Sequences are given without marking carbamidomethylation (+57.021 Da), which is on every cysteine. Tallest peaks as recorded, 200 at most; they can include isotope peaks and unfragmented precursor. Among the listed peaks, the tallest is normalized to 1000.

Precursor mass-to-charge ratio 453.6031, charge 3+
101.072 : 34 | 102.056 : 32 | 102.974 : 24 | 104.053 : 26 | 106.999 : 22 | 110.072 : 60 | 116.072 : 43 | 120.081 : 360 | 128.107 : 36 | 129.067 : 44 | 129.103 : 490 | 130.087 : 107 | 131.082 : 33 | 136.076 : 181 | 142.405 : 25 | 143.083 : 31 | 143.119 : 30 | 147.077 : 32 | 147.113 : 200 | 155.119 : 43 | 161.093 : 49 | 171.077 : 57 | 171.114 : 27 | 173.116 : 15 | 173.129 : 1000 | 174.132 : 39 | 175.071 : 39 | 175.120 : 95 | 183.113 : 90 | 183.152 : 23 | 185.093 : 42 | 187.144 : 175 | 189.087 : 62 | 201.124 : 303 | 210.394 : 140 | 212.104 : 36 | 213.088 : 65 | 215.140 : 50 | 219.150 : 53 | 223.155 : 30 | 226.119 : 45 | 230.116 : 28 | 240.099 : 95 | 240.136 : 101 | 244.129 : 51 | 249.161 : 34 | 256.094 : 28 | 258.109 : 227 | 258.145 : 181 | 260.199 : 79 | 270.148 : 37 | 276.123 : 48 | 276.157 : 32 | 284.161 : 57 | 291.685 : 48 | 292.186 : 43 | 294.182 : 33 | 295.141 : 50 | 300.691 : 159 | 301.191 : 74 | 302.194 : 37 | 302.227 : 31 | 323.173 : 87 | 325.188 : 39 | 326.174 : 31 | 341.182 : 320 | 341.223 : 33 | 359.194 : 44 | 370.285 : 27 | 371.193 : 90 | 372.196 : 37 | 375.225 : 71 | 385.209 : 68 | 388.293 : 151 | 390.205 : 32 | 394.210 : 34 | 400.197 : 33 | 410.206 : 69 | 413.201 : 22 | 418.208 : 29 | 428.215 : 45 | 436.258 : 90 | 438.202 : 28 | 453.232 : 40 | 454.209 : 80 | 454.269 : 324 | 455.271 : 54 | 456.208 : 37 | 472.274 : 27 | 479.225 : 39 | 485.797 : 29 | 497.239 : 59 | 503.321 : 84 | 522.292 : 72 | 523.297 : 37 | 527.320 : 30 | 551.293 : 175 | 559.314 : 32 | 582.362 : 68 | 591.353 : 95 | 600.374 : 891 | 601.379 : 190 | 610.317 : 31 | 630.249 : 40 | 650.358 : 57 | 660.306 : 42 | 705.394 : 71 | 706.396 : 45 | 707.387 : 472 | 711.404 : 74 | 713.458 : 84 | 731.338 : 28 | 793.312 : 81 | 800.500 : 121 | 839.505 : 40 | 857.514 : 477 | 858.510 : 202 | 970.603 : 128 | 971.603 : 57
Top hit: ISSTLGSIPDKLK
Reliability: firm
Elemental formula: C60H107N15O20
Precursor error: +4.3 ppm
Intensity explained: 63%
Backbone bonds with an ion: 10 of 12
Order not shown by the fragments: I1-S2, S3-T4
Ion assignments: 147.11 (y1+); 260.20 (y2+); 388.29 (y3+); 503.32 (y4+); 600.37 (y5+); 300.69 (y5++); 713.46 (y6+); 857.51 (y8+); 970.60 (y9+); 485.80 (y9++); 201.12 (b2+); 559.31 (b6+); 129.10 (y1-H2O+); 130.09 (y1-NH3+); 370.29 (y3-H2O+); 582.36 (y5-H2O+); 291.69 (y5-H2O++); 839.51 (y8-H2O+); 527.32 (y10-H2O++); 183.11 (b2-H2O+); 270.15 (b3-H2O+); 371.19 (b4-H2O+); 173.13 (a2+); 143.12 (internal LG-CO); 147.08 (internal SS-CO); 161.09 (internal ST-CO); 171.08 (internal ST-H2O); 171.11 (internal LG); 175.07 (internal SS); 185.09 (internal PD-CO); 187.14 (internal TL-CO); 189.09 (internal ST); 213.09 (internal PD); 215.14 (internal TL); 240.14 (internal LGS-H2O); 244.13 (internal DK); 258.11 (internal SST-H2O); 258.15 (internal LGS); 276.12 (internal SST); 326.17 (internal IPD); 341.18 (internal PDK); 359.19 (internal STLG); 454.27 (internal IPDK); 174.13 (a2+ isotope); 301.19 (y5++ isotope); 372.20 (b4-H2O+ isotope); 455.27 (internal IPDK isotope); 601.38 (y5+ isotope); 858.51 (y8+ isotope); 971.60 (y9+ isotope)

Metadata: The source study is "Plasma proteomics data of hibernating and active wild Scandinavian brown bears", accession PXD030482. The specimen is from Ursus arctos arctos. Sample conditions: material: blood plasma (EDTA); extract: 50K MWCO filter permeate. The enzyme used for digestion was trypsin. Instrument = Q Exactive HF; fragmentation = HCD.